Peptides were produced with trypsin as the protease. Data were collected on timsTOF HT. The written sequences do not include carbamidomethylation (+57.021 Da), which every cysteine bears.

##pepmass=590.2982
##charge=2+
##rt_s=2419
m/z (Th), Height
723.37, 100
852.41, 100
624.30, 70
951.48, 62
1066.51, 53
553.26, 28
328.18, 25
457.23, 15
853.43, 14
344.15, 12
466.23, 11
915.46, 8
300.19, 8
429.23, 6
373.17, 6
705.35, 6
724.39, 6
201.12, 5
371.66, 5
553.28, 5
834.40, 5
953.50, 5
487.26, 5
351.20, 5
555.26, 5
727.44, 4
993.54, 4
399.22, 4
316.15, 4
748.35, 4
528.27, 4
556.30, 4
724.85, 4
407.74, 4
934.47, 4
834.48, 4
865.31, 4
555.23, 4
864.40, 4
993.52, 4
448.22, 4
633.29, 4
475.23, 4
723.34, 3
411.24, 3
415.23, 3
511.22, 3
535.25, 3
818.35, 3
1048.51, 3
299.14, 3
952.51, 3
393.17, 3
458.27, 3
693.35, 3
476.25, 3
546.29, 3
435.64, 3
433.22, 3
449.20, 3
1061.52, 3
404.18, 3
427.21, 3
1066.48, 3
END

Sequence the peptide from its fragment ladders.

Precursor m/z = 590.2982, charge = 2+, neutral mass = 1178.582 Da.

From the C-terminus, the y series, with water plus one proton (19.018) as its origin:
y ion 351.20: +332.18 = a gap, not read here
y ion 466.23: +115.03 = D
y ion 553.26: +87.03 = S
y ion 624.30: +71.04 = A
y ion 723.37: +99.07 = V
y ion 852.41: +129.04 = E
y ion 951.48: +99.07 = V
y ion 1066.51: +115.03 = D
Spacing between the final y ion and MH+: 113.08 = L/I

b ions: N-terminus first, starting mass one proton (1.007):
b ion 328.18: +327.17 = a gap, not read here
b ion 457.23: +129.05 = E
b ion 556.30: +99.07 = V

From these steps alone: LDVEVASD<332.18>. L = Leu or Ile.

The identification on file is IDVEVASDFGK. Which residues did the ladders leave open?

332.18 Da is FGK, whose residues add up to 332.185.
Its calculated mass is 1178.582 Da, and the precursor gives 1178.582.

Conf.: high
Identified fragments: a2 201.12, a3 300.19, b3 328.18, internal DVE 344.15, y3 351.20, internal VASD 373.17, internal VEVA 399.22, a4 429.23, y4-18 448.22, y4-17 449.20, b4 457.23, y4 466.23, y5-18 535.25, y5 553.26, b5 556.30, y6 624.30, y7-18 705.35, y7 723.37, y8-18 834.40, y8 852.41, y9 951.48, y10 1066.51